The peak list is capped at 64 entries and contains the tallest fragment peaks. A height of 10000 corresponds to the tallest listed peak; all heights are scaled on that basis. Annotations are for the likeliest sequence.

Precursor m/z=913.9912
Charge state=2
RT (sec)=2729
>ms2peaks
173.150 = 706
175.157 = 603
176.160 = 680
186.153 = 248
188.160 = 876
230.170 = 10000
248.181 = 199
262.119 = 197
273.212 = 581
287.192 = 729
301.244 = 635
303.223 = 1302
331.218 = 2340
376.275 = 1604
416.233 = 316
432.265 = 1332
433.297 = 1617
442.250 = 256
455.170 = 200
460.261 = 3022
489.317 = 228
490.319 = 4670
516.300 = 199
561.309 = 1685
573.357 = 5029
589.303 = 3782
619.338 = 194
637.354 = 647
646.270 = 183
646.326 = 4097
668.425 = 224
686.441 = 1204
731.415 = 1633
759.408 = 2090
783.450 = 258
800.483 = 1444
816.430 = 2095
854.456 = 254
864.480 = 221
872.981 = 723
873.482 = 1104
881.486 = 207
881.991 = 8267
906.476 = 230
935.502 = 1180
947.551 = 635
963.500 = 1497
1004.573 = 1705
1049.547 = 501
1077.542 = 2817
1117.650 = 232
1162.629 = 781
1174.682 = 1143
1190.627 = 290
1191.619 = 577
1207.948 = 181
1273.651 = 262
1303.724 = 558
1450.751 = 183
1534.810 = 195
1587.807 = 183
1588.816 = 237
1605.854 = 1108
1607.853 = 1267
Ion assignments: 230.17 = cleaved tag, 262.12 = int(FN), 303.22 = a1, 331.22 = b1, 376.28 = y1, 432.27 = a2, 433.30 = y2, 442.25 = b2-H2O, 460.26 = b2, 490.32 = y3, 561.31 = a3, 573.36 = y4-CH4SO, 589.30 = b3, 637.35 = y4, 646.33 = b4, 686.44 = y5-CH4SO, 731.42 = a5, 759.41 = b5, 800.48 = y6-CH4SO, 816.43 = b6, 864.48 = y6, 881.99 = precursor-CH4SO++, 935.50 = a7, 947.55 = y7-CH4SO, 963.50 = b7, 1004.57 = y8-CH4SO, 1049.55 = a8, 1077.54 = b8, 1117.65 = y9-CH4SO, 1162.63 = a9, 1174.68 = y10-CH4SO, 1190.63 = b9, 1303.72 = y11-CH4SO
Ranking:
1. [TMT6plex]-TEEGLGFNIM[Oxidation]GGK[TMT6plex] (confidence 0.99)
Mods: a TMT 6/10/11-plex tag on the N-terminus, oxidation on M10 and a TMT 6/10/11-plex tag on K13
Calculated mass: 1825.9650 Da
Precursor mass error: +1.6 ppm
Share of listed intensity explained: 84%
Cleavages seen: 12 of 12
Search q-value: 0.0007
Observed mass: 1825.968 Da

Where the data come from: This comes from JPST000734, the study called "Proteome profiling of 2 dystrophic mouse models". The sample was taken from Mus musculus. Experimental condition: strain: C57BL/6 background; material: tibialis anterior muscle; health: mixed: healthy and Duchenne muscular dystrophy models; time: 80 weeks of age; multiplexed genotypes: wild type, mdx, mdx52 (3 mice each); fraction: IEF fraction 47. Protease: trypsin. Fragmentation by HCD; spectra measured on Q Exactive.